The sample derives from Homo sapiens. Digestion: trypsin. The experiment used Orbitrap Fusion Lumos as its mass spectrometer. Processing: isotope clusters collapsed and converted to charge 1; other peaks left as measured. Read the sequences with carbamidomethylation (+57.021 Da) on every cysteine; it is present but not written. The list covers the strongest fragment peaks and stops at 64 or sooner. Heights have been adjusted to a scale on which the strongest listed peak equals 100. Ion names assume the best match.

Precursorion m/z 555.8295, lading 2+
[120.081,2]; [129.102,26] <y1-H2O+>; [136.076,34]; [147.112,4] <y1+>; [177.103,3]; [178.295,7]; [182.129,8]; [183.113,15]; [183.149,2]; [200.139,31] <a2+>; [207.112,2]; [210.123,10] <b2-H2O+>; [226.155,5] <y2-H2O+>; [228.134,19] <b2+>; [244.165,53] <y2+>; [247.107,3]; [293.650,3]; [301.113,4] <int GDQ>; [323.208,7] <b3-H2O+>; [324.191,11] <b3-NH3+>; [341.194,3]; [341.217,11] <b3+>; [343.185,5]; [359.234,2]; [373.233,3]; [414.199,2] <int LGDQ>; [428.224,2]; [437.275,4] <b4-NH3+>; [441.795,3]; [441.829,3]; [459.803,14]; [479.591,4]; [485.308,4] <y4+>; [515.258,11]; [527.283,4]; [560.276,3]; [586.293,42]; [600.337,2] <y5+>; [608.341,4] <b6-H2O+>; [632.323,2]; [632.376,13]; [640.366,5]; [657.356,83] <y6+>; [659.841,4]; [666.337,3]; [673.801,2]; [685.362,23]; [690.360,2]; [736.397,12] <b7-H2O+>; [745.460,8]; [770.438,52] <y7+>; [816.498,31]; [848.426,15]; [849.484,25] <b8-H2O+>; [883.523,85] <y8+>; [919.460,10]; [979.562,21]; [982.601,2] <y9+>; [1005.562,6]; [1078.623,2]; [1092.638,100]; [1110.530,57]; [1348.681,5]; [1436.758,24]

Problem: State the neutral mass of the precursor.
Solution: Result 1109.644 Da; calc: (m/z − 1.00728) × 2.

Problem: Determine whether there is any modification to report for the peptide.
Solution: None.

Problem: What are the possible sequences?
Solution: QVLLGDQIPK - very strong

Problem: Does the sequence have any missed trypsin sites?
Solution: None.